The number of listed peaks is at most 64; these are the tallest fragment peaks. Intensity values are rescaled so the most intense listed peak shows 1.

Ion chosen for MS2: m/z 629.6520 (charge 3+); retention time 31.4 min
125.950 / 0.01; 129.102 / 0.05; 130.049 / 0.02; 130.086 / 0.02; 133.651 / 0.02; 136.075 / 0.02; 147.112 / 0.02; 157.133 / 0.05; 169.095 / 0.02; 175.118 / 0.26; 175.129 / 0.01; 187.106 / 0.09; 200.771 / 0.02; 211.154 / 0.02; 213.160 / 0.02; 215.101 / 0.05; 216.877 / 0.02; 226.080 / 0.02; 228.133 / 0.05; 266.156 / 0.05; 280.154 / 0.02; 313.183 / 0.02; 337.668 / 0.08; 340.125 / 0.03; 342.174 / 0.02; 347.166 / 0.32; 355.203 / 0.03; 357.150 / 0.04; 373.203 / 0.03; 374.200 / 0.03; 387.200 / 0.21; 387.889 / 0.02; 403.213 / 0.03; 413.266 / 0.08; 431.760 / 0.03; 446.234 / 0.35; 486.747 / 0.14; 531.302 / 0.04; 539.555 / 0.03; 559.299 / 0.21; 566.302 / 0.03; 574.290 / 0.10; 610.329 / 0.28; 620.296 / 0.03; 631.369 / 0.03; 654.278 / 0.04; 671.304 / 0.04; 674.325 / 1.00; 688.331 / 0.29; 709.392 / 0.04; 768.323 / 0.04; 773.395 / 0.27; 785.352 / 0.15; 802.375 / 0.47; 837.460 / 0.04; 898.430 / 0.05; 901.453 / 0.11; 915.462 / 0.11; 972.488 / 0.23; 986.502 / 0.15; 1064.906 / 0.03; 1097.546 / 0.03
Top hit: RVM(ox)GVDVQALNNQVGDR (0.99)
Modified residues: oxidation on M3; Calculated mass: 1885.9428 Da; Mass error: -4.6 ppm; Cleavages seen: 12 of 16; Taxon: Homo sapiens
Fragment annotation: 674.325 is b6, 802.375 is y7, 446.234 is y4, 347.166 is y3, 688.331 is y6, 610.329 is b6-CH4SO, 773.395 is b7, 175.118 is y1, 972.488 is b9, 559.299 is b5, 387.200 is b7(2+), 785.352 is y7-NH3, 986.502 is y9, 486.747 is b9(2+), 901.453 is b8, 915.462 is y8, 574.290 is y5, 187.106 is int VD-CO, 337.668 is b6(2+), 215.101 is int VD, 228.133 is int VQ, 898.430 is y8-NH3, 709.392 is b7-CH4SO, 357.150 is int NNQ, 531.302 is a5, 671.304 is y6-NH3, 403.213 is b3, 342.174 is int LNN, 280.154 is b5(2+)

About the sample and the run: The specimen is from Homo sapiens. For these spectra the fragmentation method was HCD.